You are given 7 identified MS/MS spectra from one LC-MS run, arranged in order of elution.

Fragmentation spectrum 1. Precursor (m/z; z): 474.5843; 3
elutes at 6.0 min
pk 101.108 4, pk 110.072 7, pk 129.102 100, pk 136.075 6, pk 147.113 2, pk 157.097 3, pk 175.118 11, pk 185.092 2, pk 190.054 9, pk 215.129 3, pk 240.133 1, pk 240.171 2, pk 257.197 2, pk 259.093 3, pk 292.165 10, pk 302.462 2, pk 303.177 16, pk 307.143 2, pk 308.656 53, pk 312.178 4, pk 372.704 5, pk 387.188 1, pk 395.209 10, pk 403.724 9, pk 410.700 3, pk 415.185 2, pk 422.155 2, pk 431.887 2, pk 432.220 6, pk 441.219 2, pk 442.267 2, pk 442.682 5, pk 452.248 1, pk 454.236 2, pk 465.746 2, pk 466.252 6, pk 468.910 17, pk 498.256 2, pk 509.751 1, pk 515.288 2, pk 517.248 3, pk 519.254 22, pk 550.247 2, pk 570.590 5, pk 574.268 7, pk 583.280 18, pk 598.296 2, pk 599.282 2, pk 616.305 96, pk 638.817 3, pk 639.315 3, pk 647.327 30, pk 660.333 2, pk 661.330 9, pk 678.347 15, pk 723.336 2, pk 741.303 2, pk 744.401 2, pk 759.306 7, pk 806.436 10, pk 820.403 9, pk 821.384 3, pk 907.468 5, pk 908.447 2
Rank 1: KKEEYKPSEQR (almost certain, 99%)
Elemental formula: C61H100N18O21 | Calculated monoisotopic mass: 1420.7310 Da | Share of listed intensity explained: 84% | Precursor neutral mass: 1420.731 Da
Peak annotations: 101.108 a1+; 129.102 b2++; 136.075 Y immonium; 157.097 int. PS-CO; 175.118 y1+; 185.092 int. PS; 240.171 b2-NH3+; 257.197 b2+; 259.093 int. EE; 292.165 int. YK; 303.177 y2+; 308.656 y5++; 372.704 y6++; 387.188 int. KEE; 395.209 b6-NH3++; 403.724 b6++; 422.155 int. EEY; 431.887 y10+++; 432.220 y3+; 452.248 b7++; 454.236 y7++; 468.910 p-NH3+++; 498.256 b4-NH3+; 509.751 y8-H2O++; 515.288 b4+; 519.254 y4+; 574.268 y9-H2O++; 583.280 y9++; 598.296 y5-H2O+; 599.282 y5-NH3+; 616.305 y5+; 638.817 y10-NH3++; 639.315 y10-NH3++ isotope; 647.327 y10++; 660.333 b5-H2O+; 678.347 b5+; 744.401 y6+; 806.436 b6+; 907.468 y7+

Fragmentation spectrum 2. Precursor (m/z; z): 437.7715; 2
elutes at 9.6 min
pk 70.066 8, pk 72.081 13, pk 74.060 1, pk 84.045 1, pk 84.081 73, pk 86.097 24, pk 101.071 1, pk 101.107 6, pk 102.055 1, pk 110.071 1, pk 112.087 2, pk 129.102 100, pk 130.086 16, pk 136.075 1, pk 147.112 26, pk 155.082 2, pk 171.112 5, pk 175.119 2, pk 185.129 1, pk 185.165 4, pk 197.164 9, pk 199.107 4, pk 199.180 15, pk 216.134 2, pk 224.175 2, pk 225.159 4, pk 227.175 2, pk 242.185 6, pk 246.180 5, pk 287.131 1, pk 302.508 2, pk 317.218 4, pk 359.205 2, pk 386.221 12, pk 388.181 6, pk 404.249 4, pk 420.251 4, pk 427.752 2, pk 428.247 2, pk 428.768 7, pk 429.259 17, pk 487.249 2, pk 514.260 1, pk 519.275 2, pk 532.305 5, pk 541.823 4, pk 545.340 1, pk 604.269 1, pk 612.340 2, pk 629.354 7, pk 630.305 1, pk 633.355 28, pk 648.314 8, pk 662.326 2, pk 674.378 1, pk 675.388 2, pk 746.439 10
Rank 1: KLTSQAVK (almost certain, 99%)
Elemental formula: C38H71N11O12 | Calculated monoisotopic mass: 873.5284 Da | Share of listed intensity explained: 76% | Precursor neutral mass: 873.528 Da
Peak annotations: 72.081 V immonium; 74.060 T immonium; 84.045 Q-NH3 immonium; 84.081 K-NH3 immonium; 86.097 L/I immonium; 101.071 Q immonium; 101.107 a1+; 129.102 y1-H2O+; 130.086 y1-NH3+; 147.112 y1+; 224.175 b2-H2O+; 225.159 b2-NH3+; 242.185 b2+; 246.180 y2+; 317.218 y3+; 388.181 int. TSQA; 428.247 y4-NH3+; 428.768 p-H2O++; 429.259 p-NH3++; 532.305 y5+; 629.354 b6+; 633.355 y6+; 746.439 y7+

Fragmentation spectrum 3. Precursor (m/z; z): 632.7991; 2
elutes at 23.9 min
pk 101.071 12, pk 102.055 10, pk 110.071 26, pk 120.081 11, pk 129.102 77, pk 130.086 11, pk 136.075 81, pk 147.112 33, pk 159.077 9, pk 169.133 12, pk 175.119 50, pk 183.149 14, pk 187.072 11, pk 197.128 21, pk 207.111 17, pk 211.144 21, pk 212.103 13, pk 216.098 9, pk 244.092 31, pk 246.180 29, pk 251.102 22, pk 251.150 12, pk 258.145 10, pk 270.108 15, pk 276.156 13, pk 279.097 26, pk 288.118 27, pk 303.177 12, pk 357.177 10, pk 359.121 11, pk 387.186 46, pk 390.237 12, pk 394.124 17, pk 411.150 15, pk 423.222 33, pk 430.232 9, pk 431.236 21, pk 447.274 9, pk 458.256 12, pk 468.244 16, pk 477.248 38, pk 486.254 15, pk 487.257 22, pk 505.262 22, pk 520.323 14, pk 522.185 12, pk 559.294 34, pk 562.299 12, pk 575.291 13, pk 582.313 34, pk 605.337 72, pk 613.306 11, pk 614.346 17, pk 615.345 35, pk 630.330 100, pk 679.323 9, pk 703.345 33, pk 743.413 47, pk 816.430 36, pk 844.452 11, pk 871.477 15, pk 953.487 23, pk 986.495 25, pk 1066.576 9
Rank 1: YDDQLAQQQR (almost certain, 99%)
Elemental formula: C52H81N17O20 | Calculated monoisotopic mass: 1263.5844 Da | Share of listed intensity explained: 34% | Precursor neutral mass: 1263.584 Da
Peak annotations: 101.071 Q immonium; 136.075 Y immonium; 175.119 y1+; 251.102 a2+; 279.097 b2+; 303.177 y2+; 357.177 int. DQL; 359.121 int. DDQ; 394.124 b3+; 431.236 y3+; 522.185 b4+; 559.294 y4+; 613.306 y5-NH3+; 630.330 y5+; 743.413 y6+; 871.477 y7+; 986.495 y8+
Likely also present: VPIHLQSAQNR (2+), giving 197.128 b2+; 447.274 b4+; 575.291 y5+; 703.345 y6+; 816.430 y7+; 953.487 y8+; 1066.576 y9+

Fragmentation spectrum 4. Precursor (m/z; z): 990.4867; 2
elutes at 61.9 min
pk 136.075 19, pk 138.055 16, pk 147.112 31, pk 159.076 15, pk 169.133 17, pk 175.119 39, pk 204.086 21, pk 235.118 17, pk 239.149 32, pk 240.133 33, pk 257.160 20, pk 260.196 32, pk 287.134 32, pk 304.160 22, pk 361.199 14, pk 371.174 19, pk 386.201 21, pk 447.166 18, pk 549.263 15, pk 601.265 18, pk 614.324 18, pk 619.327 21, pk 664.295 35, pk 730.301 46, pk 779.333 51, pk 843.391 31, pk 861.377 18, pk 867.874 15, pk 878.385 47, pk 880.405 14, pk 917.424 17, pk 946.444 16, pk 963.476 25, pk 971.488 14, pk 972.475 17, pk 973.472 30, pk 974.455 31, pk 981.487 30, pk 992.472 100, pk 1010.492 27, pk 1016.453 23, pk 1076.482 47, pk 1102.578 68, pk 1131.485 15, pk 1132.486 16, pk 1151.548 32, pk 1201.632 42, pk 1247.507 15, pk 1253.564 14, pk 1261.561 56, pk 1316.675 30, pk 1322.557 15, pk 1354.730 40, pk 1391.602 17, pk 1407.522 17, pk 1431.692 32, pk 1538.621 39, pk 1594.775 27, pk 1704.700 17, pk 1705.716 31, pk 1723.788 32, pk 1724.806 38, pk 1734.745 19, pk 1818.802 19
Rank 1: KQEYDDVIPLC[Carbamidomethyl]TEELK (almost certain, 99%)
Elemental formula: C86H138N20O31S | Calculated monoisotopic mass: 1978.9558 Da | Share of listed intensity explained: 47% | Precursor neutral mass: 1978.959 Da
Peak annotations: 136.075 Y immonium; 147.112 y1+; 239.149 b2-H2O+; 240.133 b2-NH3+; 257.160 b2+; 260.196 y2+; 371.174 int. PLC[Carbamidomethyl]; 386.201 b3+; 549.263 b4+; 601.265 int. PLC[Carbamidomethyl]TE; 619.327 y5+; 664.295 b5+; 730.301 int. PLC[Carbamidomethyl]TEE; 779.333 b6+; 861.377 b7-NH3+; 878.385 b7+; 917.424 b15++; 971.488 y8-H2O+; 972.475 y8-NH3+; 973.472 b8-H2O+; 974.455 b8-NH3+; 981.487 p-H2O++; 1102.578 y9+; 1316.675 y11+; 1431.692 y12+; 1594.775 y13+; 1723.788 y14+; 1724.806 y14+ isotope

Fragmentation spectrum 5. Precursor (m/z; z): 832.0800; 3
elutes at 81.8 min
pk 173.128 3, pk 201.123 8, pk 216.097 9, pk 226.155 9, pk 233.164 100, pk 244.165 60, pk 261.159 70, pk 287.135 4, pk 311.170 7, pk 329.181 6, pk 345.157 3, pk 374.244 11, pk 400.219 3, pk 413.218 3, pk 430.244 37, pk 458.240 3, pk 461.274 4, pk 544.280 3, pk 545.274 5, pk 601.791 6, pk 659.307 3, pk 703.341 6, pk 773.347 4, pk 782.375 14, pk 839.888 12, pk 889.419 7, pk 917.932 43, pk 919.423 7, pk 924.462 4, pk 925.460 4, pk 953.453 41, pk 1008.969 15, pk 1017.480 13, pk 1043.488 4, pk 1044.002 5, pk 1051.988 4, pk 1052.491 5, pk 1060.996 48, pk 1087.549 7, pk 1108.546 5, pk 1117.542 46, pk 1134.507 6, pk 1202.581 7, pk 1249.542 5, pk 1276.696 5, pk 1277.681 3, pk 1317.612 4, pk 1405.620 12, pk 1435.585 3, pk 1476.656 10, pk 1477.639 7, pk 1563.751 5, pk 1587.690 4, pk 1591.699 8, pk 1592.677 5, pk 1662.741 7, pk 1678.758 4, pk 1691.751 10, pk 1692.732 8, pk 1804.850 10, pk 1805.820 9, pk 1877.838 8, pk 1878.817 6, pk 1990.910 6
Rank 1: FILSQAGVDFVDDRVESADWPK (almost certain, 99%)
Elemental formula: C113H168N28O36 | Calculated monoisotopic mass: 2493.2176 Da | Share of listed intensity explained: 78% | Precursor neutral mass: 2493.218 Da
Peak annotations: 173.128 int. LS-CO; 201.123 int. LS; 216.097 int. SQ; 226.155 y2-H2O+; 233.164 a2+; 244.165 y2+; 261.159 b2+; 287.135 int. SQA; 311.170 int. LSQ-H2O; 329.181 int. LSQ; 374.244 b3+; 400.219 int. LSQA; 413.218 y3-NH3+; 430.244 y3+; 461.274 b4+; 544.280 y9++; 545.274 y4+; 601.791 y10++; 659.307 y11++; 703.341 y6+; 782.375 y13++; 839.888 y14++; 889.419 y15++; 917.932 y16++; 953.453 y17++; 1008.969 y18-NH3++; 1017.480 y18++; 1051.988 y19-H2O++; 1052.491 y19-NH3++; 1060.996 y19++; 1087.549 y9+; 1117.542 y20++; 1202.581 y10+; 1317.612 y11+; 1678.758 y14+

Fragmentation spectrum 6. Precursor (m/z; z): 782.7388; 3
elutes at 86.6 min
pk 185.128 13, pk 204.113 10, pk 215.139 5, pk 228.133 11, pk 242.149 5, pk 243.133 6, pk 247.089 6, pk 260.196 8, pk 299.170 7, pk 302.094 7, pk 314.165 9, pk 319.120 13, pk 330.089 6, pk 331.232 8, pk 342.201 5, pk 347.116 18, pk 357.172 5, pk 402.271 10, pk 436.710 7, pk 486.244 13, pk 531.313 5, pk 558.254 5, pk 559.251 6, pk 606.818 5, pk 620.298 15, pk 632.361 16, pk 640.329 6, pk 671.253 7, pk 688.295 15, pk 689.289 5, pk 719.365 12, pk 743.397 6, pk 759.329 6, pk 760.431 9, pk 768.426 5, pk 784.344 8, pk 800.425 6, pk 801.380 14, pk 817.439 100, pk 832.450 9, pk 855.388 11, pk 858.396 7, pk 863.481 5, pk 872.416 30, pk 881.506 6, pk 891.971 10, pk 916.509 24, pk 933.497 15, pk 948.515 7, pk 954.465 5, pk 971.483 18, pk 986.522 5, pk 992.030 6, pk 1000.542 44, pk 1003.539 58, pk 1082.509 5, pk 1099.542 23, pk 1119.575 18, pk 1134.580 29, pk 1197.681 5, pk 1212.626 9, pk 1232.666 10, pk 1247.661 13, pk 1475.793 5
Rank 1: LAEMNEIAVQLMSVGQTEAALK (almost certain, 99%)
Elemental formula: C100H172N26O34S2 | Calculated monoisotopic mass: 2345.1971 Da | Share of listed intensity explained: 59% | Precursor neutral mass: 2345.195 Da
Peak annotations: 185.128 b2+; 215.139 int. EI-CO; 228.133 int. VQ; 242.149 int. QL; 243.133 int. EI; 260.196 y2+; 299.170 int. AVQ; 331.232 y3+; 402.271 y4+; 531.313 y5+; 559.251 b5+; 632.361 y6+; 688.295 b6+; 743.397 y7-NH3+; 784.344 b7-NH3+; 801.380 b7+; 817.439 y8+; 855.388 b8-NH3+; 872.416 b8+; 916.509 y9+; 954.465 b9-NH3+; 971.483 b9+; 986.522 y10-NH3+; 1003.539 y10+; 1082.509 b10-NH3+; 1099.542 b10+; 1134.580 y11+; 1212.626 b11+; 1247.661 y12+
Likely also present: WC[Carbamidomethyl]PSLNLDKLWTLVSEQTR (3+), giving 347.116 b2+; 620.298 y5+; 719.365 y6+; 832.450 y7+; 933.497 y8+; 1119.575 y9+; 1232.666 y10+

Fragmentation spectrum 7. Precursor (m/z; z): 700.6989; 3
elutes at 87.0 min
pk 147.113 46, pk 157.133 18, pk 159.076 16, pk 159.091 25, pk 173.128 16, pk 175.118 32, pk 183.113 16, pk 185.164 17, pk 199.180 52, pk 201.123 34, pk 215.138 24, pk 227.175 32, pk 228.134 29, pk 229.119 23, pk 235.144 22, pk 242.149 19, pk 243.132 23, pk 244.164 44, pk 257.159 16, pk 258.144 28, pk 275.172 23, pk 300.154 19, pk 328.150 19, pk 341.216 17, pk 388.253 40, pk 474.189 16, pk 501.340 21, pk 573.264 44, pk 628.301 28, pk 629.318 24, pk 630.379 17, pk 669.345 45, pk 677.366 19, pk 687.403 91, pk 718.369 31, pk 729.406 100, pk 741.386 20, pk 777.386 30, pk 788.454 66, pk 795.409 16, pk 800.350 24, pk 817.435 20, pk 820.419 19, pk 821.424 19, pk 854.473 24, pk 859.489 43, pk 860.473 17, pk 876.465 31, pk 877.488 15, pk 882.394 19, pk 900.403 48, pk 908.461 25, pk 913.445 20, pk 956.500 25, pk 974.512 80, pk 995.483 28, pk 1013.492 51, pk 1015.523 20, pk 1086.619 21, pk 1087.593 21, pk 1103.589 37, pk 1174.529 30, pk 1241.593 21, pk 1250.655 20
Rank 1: VGDGPFPTELLDATGEILQK (almost certain, 99%)
Elemental formula: C94H150N22O32 | Calculated monoisotopic mass: 2099.0787 Da | Share of listed intensity explained: 44% | Precursor neutral mass: 2099.075 Da
Peak annotations: 147.113 y1+; 257.159 y2-H2O+; 258.144 y2-NH3+; 275.172 y2+; 300.154 int. LDA; 328.150 int. PTE; 388.253 y3+; 501.340 y4+; 573.264 b6+; 630.379 y5+; 669.345 int. PTELLD; 687.403 y6+; 788.454 y7+; 859.489 y8+; 877.488 y16-H2O++; 882.394 b9-H2O+; 900.403 b9+; 956.500 y9-H2O+; 974.512 y9+; 995.483 b10-H2O+; 1013.492 b10+; 1087.593 y10+; 1241.593 b12+

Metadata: The sample analysed here came from Nasonia vitripennis. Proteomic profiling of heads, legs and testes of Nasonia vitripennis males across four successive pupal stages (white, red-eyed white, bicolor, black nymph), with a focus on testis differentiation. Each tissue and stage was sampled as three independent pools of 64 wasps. Peptides were produced with trypsin as the protease. Data were collected on Q Exactive HF.